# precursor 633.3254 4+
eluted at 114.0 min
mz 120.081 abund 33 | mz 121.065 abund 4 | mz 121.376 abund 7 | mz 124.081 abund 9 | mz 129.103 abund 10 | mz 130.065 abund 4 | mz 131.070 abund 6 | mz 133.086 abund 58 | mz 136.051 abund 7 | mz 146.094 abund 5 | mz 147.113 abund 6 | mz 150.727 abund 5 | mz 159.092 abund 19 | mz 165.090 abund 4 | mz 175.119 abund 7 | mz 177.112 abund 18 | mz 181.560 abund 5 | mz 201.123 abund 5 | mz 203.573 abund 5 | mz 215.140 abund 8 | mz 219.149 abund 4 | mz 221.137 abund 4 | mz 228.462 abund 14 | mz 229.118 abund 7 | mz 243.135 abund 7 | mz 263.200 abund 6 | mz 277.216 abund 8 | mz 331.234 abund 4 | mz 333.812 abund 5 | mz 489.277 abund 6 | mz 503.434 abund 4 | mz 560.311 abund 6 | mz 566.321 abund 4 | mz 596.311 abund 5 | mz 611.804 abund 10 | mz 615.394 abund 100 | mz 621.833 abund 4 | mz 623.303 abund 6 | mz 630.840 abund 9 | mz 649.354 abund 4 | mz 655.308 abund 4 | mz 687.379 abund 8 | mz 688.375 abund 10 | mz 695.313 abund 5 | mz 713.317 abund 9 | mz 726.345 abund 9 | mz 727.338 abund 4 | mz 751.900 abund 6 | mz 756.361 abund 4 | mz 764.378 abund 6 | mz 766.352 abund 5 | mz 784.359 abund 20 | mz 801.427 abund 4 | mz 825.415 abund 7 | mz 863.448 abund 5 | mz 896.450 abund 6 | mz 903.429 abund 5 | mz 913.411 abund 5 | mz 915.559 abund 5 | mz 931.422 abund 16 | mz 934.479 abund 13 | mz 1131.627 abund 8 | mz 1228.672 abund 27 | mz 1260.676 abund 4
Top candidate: MAHLAMAVAWGTVSGIAVDTHVHR
Estimated confidence: probable, 90%
PTMs: none
Chemical formula: C111H176N34O30S2
Calculated mass: 2529.2733 Da
Matched intensity: 16%
Cleavages seen: 10 of 23
Source protein: Endonuclease III-like protein 1 (NTHL1, P78549)
Protein positions: 213-236
Protein's organism: Homo sapiens
Measured neutral mass: 2529.272 Da
Identified fragments:
mz,ion
159.092,imm(W)
175.119,y1
596.311,y11++
611.804,b12-H2O++
649.354,y5
655.308,b6
687.379,y13-H2O++
726.345,b7
764.378,y6
825.415,b8
863.448,y7
896.450,b9
934.479,y8

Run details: Source species: Homo sapiens. Recorded for this sample: strain: HEK-293T; material: nuclear extract; extract: mNeonGreen-Trap immunoprecipitation. Proteins were digested with trypsin. Tandem mass spectra were obtained on Orbitrap Exploris 480 by means of HCD fragmentation.